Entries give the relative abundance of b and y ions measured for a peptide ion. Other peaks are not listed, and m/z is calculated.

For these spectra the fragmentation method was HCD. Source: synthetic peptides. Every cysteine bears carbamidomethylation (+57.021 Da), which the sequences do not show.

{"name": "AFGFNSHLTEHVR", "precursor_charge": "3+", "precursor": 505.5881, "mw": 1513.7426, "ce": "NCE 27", "mzs": [175.119, 219.113, 276.134, 411.246, 446.243, 489.759, 540.289, 546.781, 620.315, 641.337, 648.826, 722.360, 754.421, 891.480, 978.512, 1092.554], "intensities": [5, 9, 1, 2, 5, 3, 1, 9, 10, 6, 100, 13, 8, 4, 1, 1], "ann": ["y1", "b2", "b3", "y3", "y7(2+)", "y8(2+)", "y4", "y9(2+)", "y10(2+)", "y5", "y11(2+)", "y12(2+)", "y6", "y7", "y8", "y9"]}

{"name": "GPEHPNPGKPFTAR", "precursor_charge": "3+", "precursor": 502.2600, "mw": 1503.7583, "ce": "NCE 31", "mzs": [155.081, 175.119, 246.156, 284.124, 296.166, 347.204, 365.169, 393.680, 421.183, 437.251, 457.728, 494.272, 518.236, 542.799, 591.325, 611.328, 632.279, 675.849, 729.331, 776.441, 786.353, 873.494, 914.448, 987.537, 1084.590], "intensities": [8, 9, 4, 4, 19, 4, 3, 6, 21, 11, 7, 23, 5, 19, 100, 8, 33, 5, 3, 3, 41, 12, 16, 2, 2], "ann": ["b2", "y1", "y2", "b3", "y5(2+)", "y3", "b7(2+)", "b8(2+)", "b4", "y8(2+)", "b9(2+)", "y4", "b5", "y10(2+)", "y5", "y11(2+)", "b6", "y12(2+)", "b7", "y7", "b8", "y8", "b9", "y9", "y10"]}

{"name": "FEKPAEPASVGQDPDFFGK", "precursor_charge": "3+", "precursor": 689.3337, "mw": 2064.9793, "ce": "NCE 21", "mzs": [147.113, 204.134, 277.118, 351.203, 355.679, 400.203, 435.721, 477.222, 479.237, 505.733, 528.772, 555.267, 557.282, 598.783, 621.312, 634.301, 678.825, 682.828, 702.346, 710.351, 825.378, 831.394, 858.399, 870.436, 931.933, 953.436, 957.468, 1010.458, 1056.536, 1109.526, 1113.557], "intensities": [12, 15, 11, 13, 8, 14, 25, 12, 42, 18, 16, 28, 40, 11, 15, 5, 38, 27, 35, 64, 46, 10, 12, 27, 12, 29, 31, 100, 18, 12, 8], "ann": ["y1", "y2", "b2", "y3", "y6(2+)", "b7(2+)", "b8(2+)", "y8(2+)", "b9(2+)", "y9(2+)", "b10(2+)", "y10(2+)", "b11(2+)", "y11(2+)", "b12(2+)", "y12(2+)", "b13(2+)", "y13(2+)", "b6", "y6", "y7", "y16(2+)", "b16(2+)", "b8", "b17(2+)", "y8", "b9", "y9", "b10", "y10", "b11"]}

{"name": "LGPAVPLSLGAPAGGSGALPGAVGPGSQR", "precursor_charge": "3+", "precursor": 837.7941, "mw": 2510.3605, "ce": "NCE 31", "mzs": [171.113, 175.119, 268.166, 303.178, 339.203, 438.271, 447.231, 463.246, 519.788, 535.324, 544.284, 601.305, 648.408, 700.374, 735.440, 768.400, 771.411, 828.432, 848.524, 905.545, 925.485, 976.583, 1037.556, 1038.569, 1109.606, 1166.628, 1253.660, 1258.715, 1310.681, 1367.703, 1473.806, 1535.792, 1586.890], "intensities": [1, 3, 4, 1, 7, 25, 1, 25, 3, 1, 9, 22, 3, 9, 2, 2, 4, 11, 4, 2, 100, 14, 3, 6, 1, 3, 1, 1, 1, 1, 4, 2, 2], "ann": ["b2", "y1", "b3", "y2", "b4", "b5", "y4", "y10(2+)", "y11(2+)", "b6", "y5", "y6", "b7", "y7", "b8", "y18(2+)", "y8", "y9", "b9", "b10", "y10", "b11", "y24(2+)", "y11", "y12", "y13", "y14", "b15", "y15", "y16", "b18", "y18", "b19"]}

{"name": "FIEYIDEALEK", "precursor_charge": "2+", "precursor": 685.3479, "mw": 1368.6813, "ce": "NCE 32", "mzs": [147.113, 261.160, 276.155, 389.239, 390.202, 409.219, 460.277, 553.266, 589.319, 704.346, 817.430, 980.494, 1109.536, 1222.620], "intensities": [5, 57, 10, 17, 22, 2, 22, 4, 22, 43, 39, 55, 100, 7], "ann": ["y1", "b2", "y2", "y3", "b3", "y7(2+)", "y4", "b4", "y5", "y6", "y7", "y8", "y9", "y10"]}

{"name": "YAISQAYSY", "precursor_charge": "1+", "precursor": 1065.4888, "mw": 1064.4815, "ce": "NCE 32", "mzs": [182.081, 235.108, 269.113, 348.192, 435.224, 503.214, 563.282, 631.272, 634.320, 718.304, 797.383, 884.415, 902.425], "intensities": [4, 100, 30, 34, 26, 32, 19, 4, 34, 2, 4, 3, 1], "ann": ["y1", "b2", "y2", "b3", "b4", "y4", "b5", "y5", "b6", "y6", "b7", "b8", "y8"]}

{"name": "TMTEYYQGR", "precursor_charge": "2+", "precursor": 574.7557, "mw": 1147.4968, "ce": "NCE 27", "mzs": [175.119, 232.140, 233.095, 334.143, 360.199, 408.188, 458.712, 463.186, 523.262, 686.326, 815.368, 916.416], "intensities": [3, 7, 28, 6, 7, 2, 8, 2, 25, 45, 27, 100], "ann": ["y1", "y2", "b2", "b3", "y3", "y6(2+)", "y7(2+)", "b4", "y4", "y5", "y6", "y7"]}